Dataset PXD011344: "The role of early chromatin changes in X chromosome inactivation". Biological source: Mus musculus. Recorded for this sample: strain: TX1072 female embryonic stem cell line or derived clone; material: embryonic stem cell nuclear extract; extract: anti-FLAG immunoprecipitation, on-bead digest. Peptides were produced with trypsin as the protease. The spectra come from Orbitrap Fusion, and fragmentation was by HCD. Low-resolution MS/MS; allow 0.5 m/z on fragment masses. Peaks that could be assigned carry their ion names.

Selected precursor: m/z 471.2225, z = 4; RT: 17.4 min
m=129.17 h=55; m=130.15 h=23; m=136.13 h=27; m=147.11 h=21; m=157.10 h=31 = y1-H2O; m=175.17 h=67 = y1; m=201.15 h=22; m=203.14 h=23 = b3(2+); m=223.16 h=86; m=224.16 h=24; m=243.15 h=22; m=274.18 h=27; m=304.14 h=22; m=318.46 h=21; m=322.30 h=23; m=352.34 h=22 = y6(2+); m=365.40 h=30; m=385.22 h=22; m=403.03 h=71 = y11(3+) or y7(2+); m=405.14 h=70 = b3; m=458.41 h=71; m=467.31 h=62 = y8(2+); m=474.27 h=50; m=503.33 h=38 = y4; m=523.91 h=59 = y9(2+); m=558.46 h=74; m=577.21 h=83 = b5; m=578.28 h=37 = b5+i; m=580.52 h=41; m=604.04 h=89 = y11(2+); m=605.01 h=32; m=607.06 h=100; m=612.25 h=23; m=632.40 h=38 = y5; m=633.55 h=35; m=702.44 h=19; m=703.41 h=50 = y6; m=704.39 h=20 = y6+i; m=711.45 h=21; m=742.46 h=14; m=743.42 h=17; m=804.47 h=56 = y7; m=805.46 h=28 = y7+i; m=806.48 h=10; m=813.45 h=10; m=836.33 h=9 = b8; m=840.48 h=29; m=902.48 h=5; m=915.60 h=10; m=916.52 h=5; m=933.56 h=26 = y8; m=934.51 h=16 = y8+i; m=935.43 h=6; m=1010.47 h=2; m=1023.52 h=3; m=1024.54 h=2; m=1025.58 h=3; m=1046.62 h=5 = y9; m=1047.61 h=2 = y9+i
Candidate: KM(ox)EDGVGCLETAEEAKR - secure
Modifications: oxidation on M2
Formula: C75H128N22O30S2
Theoretical neutral mass: 1880.8608 Da
Bond coverage: 10 of 16
From protein: Myosin-9 (Myh9, Q8VDD5)
Precursor neutral mass: 1880.861 Da